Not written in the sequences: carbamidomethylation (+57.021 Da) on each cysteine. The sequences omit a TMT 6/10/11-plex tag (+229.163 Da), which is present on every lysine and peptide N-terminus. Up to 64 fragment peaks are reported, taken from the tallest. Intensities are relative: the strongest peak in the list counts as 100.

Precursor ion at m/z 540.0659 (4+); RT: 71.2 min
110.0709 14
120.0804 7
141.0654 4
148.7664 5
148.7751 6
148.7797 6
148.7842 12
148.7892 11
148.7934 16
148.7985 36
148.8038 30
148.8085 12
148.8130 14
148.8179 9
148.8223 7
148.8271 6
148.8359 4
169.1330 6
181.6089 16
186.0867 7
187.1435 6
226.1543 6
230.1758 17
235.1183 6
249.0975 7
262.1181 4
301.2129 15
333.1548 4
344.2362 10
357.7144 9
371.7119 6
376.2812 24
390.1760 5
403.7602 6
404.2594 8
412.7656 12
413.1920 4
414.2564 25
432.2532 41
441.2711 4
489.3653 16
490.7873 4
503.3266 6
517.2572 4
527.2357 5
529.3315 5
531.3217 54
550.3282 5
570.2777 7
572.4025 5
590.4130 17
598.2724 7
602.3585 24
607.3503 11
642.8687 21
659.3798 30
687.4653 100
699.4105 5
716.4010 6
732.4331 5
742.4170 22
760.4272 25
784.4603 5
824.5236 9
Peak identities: y1 +K (376.2812); y2 +L (489.3653); y3 +T (590.4130); y4 +P (687.4653); y4^2 (344.2362); y5 +H (824.5236); y5^2 (412.7656); y7^2 +FQ (550.3282); y8^2 +N (607.3503); y9^2 +A (642.8687); y10^2 +L (699.4105); b1 +A (301.2129); b2 +M (432.2532); b3 +V (531.3217); b4 +A (602.3585); b5 +G (659.3798); b6 +T (760.4272); y3-18 (572.4025); y5-18^2 (403.7602); b6-18 (742.4170); a2 (404.2594); a3 (503.3266); a6 (732.4331); internal AN (186.0867); internal HP (235.1183); internal NF (262.1181); imm(H) (110.0709); imm(F) (120.0804)
Top candidate: AMVAGTLANFQHPTLK
Confidence: 0.99
PTMs: only the fixed ones
Molecular formula: C92[13C]8H163N23[15N]2O25S
Theoretical neutral mass: 2156.2182 Da
Error: +7.6 ppm
Explained intensity: 60%
Bond coverage: 14 of 15
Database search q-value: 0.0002
From protein: Iron-sulfur cluster carrier protein (mrp, P0AF08)
Position in protein: 15-30
Protein's organism: Escherichia coli
Residues whose order the peaks leave open: F10-Q11

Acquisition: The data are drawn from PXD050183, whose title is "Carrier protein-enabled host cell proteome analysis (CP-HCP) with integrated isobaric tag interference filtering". The sample derives from Escherichia coli. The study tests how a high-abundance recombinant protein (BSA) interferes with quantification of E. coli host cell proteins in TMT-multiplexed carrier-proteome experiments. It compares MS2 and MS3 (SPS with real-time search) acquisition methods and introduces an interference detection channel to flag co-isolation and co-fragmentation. The sample: strain: DH5-alpha; material: cell lysate digest; medium: LB broth. The sample was digested using trypsin. The instrument in this experiment was Orbitrap Fusion; ions were fragmented by HCD.